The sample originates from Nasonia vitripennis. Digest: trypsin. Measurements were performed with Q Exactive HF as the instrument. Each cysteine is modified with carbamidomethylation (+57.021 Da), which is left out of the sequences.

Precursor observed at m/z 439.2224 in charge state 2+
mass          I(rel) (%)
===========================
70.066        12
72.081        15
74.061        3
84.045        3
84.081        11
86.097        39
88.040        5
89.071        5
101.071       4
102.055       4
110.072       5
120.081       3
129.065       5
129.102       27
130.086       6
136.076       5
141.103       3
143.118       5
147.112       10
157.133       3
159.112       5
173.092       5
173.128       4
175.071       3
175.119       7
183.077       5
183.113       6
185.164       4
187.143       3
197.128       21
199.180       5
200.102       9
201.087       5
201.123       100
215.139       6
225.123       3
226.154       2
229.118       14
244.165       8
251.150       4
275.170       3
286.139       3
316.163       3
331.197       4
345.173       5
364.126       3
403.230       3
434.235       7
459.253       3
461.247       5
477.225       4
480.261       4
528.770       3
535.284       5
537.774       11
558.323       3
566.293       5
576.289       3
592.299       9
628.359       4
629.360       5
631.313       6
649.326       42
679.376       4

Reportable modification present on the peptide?
None to report.

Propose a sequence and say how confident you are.
  DLGGTATSR: very strong

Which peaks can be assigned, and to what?
74.06 = imm. T; 86.10 = imm. L/I; 88.04 = a1; 173.09 = TA internal; 175.12 = y1; 201.12 = a2; 229.12 = b2; 286.14 = b3; 316.16 = y7-H2O^2+; 434.24 = y4; 535.28 = y5; 592.30 = y6; 631.31 = y7-H2O; 649.33 = y7

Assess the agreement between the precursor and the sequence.
Using the theoretical m/z of 439.2223, one obtains an error of +0.2 ppm.

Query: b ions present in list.
b2 and b3.

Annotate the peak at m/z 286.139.
m/z 286.139 represents b3, namely the first 3 residues (DLG), charge 1+.